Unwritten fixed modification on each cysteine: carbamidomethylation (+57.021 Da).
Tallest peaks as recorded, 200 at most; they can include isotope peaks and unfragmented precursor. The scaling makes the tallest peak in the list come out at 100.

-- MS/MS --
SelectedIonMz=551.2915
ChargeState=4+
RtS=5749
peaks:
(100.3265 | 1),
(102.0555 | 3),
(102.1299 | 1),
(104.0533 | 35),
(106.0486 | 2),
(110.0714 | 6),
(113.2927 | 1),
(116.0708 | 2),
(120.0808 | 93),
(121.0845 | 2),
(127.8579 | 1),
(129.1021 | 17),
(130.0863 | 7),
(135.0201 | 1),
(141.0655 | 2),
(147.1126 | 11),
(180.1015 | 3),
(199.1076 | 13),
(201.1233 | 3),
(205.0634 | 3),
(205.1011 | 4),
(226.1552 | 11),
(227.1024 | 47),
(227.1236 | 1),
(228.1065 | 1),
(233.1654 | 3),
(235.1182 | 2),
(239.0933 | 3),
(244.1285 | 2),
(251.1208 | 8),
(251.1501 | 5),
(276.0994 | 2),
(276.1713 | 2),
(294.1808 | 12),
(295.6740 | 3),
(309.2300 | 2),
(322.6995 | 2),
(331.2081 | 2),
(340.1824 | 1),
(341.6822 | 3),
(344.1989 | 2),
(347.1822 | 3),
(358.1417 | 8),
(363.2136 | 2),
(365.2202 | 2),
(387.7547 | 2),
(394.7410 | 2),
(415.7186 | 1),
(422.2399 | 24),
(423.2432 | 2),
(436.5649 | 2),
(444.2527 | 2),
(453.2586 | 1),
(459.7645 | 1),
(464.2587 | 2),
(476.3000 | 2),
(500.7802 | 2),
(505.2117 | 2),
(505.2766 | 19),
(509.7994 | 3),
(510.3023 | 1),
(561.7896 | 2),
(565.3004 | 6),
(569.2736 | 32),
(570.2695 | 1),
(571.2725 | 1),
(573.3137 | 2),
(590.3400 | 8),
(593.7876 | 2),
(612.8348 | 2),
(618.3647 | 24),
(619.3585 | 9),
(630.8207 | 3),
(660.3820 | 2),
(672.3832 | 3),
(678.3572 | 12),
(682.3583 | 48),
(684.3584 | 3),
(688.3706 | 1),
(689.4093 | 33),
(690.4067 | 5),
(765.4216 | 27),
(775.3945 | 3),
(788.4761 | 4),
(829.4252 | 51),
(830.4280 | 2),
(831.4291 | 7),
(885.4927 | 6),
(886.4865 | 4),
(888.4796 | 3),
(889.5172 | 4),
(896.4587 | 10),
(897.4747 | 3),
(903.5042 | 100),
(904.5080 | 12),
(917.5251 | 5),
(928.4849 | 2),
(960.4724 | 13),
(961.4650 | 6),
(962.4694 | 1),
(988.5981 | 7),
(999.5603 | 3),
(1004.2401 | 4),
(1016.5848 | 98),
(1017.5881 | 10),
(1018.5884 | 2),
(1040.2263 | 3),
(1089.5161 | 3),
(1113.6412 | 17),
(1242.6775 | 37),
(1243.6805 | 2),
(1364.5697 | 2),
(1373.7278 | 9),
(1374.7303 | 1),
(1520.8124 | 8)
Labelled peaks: 147.1126: y(1) +K; 294.1808: y(2) +F; 365.2202: y(3) +A; 422.2399: y(4) +G; 569.2736: y(5) +M(ox); 682.3583: y(6) +L; 341.6822: y(6)++; 829.4252: y(7) +F; 960.4724: y(8) +M; 1089.5161: y(9) +E; 593.7876: y(10)++ +P; 226.1552: b(2) +KP; 363.2136: b(3) +H; 476.3000: b(4) +L; 590.3400: b(5) +N; 295.6740: b(5)++; 689.4093: b(6) +V; 788.4761: b(7) +V; 394.7410: b(7)++; 903.5042: b(8) +D; 1016.5848: b(9) +L; 1113.6412: b(10) +P; 1242.6775: b(11) +E; 1373.7278: b(12) +M; 1520.8124: b(13) +F; 129.1021: y(1)-H2O; 130.0863: y(1)-NH3; 276.1713: y(2)-H2O; 505.2766: y(5)-CH4SO; 618.3647: y(6)-CH4SO; 561.7896: y(10)-CH4SO++; 573.3137: b(5)-NH3; 672.3832: b(6)-NH3; 885.4927: b(8)-H2O; 999.5603: b(9)-NH3; 612.8348: b(11)-H2O++; 678.3572: b(12)-H2O++; 988.5981: a(9); 199.1076: int PE-CO; 205.0634: int M(ox)G; 227.1024: int PE; 235.1182: int PH; 251.1501: int HL; 276.0994: int M(ox)GA; 358.1417: int PEM; 464.2587: int HLNV; 505.2117: int PEMF; 660.3820: int PHLNVV; 102.0555: immonium E; 104.0533: immonium M; 110.0714: immonium H; 120.0808: immonium F; 121.0845: immonium F M+1; 228.1065: int PE M+1; 423.2432: y(4) M+1; 690.4067: b(6) M+1; 830.4280: y(7) M+1; 904.5080: b(8) M+1; 1017.5881: b(9) M+1; 1018.5884: b(9) M+2; 1243.6805: b(11) M+1; 1374.7303: b(12) M+1
Rank 1: KPHLNVVDLPEMFLM(ox)GAFK [high, 99%]
Mods: oxidation on M15; Theoretical neutral mass: 2201.1377 Da; Precursor mass error: -0.4 ppm; Bond coverage: 17 of 18; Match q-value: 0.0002; Species: Drosophila melanogaster

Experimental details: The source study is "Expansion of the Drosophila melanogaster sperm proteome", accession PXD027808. Source species: Drosophila melanogaster. Conditions of this sample: strain: w1118; material: sperm from seminal vesicles; time: 7 days old; medium: cornmeal medium. Digestion protease: trypsin. Mass spectrometer: Q Exactive.